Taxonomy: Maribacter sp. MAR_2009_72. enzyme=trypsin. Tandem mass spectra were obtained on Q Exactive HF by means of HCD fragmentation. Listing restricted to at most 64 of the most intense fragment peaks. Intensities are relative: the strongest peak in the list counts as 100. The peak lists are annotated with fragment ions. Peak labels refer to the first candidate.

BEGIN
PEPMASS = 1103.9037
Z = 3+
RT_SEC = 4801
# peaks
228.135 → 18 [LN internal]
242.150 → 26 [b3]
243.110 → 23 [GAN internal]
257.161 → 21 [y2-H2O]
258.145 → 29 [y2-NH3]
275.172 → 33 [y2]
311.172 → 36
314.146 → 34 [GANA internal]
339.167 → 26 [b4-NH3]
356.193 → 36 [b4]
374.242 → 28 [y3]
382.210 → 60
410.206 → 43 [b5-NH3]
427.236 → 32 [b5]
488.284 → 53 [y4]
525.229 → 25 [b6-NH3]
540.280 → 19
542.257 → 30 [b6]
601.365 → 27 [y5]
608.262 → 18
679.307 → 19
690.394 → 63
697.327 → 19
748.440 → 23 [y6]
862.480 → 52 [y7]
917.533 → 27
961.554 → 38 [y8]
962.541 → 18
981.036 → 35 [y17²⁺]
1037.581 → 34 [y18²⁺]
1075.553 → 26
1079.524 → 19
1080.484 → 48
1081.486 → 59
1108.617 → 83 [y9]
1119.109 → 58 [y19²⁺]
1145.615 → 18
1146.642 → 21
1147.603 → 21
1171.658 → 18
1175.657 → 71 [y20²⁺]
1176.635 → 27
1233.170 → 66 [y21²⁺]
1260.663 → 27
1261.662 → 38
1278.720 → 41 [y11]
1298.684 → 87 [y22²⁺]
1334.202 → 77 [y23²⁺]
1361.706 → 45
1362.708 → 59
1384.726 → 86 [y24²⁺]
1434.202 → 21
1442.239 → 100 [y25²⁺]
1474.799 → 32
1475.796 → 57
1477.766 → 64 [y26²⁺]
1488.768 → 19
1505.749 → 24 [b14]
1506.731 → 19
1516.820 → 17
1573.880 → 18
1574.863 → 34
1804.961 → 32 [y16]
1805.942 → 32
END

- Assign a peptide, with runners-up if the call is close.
  LGANADTAMDLYLRPETAQGIFVNFLNVQK [high]